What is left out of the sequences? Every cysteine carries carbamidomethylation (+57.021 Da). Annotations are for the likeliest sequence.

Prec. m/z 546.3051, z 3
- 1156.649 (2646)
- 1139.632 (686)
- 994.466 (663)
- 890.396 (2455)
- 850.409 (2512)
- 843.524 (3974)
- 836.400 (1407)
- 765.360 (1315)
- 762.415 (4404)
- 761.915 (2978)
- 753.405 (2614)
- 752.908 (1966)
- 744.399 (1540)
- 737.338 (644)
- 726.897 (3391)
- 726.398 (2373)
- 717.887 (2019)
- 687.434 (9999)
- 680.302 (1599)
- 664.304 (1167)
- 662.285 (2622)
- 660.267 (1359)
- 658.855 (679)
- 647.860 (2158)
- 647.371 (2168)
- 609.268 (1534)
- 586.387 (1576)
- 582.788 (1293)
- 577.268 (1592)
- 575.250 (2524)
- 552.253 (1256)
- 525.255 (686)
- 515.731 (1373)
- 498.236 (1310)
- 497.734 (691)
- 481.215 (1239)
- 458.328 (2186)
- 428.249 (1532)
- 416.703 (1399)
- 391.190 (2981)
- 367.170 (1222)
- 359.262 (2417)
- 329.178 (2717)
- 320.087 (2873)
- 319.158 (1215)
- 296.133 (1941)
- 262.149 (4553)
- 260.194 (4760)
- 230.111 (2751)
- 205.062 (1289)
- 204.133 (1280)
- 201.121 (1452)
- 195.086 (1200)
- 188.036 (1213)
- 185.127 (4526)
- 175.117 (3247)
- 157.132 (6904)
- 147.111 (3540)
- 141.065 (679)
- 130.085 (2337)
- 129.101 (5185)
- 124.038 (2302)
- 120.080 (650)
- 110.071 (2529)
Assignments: 147.111 y1 +K; 260.194 y2 +L; 359.262 y3 +V; 458.328 y4 +V; 586.387 y5 +Q; 687.434 y6 +T; 843.524 y8 +GV; 1156.649 y11 +GQQ; 726.398 y14++ +TGH; 761.915 y15++ +A; 185.127 b2 +IA; 850.409 b9; 129.101 y1-H2O; 130.085 y1-NH3; 1139.632 y11-NH3; 717.887 y14-NH3++; 752.908 y15-H2O++; 753.405 y15-NH3++; 416.703 b9-H2O++; 157.132 a2; 195.086 int(GH); 201.121 int(VT); 230.111 int(TQ); 296.133 int(TGH); 329.178 int(VTQ); 367.170 int(ATGH); 428.249 int(VTQV); 110.071 H immonium; 726.897 y14++ isotope; 762.415 y15++ isotope
Possible sequences: {"IATGHGQQGVTQVVLK at M+1": "fairly high, 90%"}
PTMs: none
Calculated monoisotopic mass: 1634.9104 Da
Cleavages seen: 11 of 15

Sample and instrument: The sample was sourced from Homo sapiens. The proteins underwent trypsin digestion. Acquired with HCD fragmentation.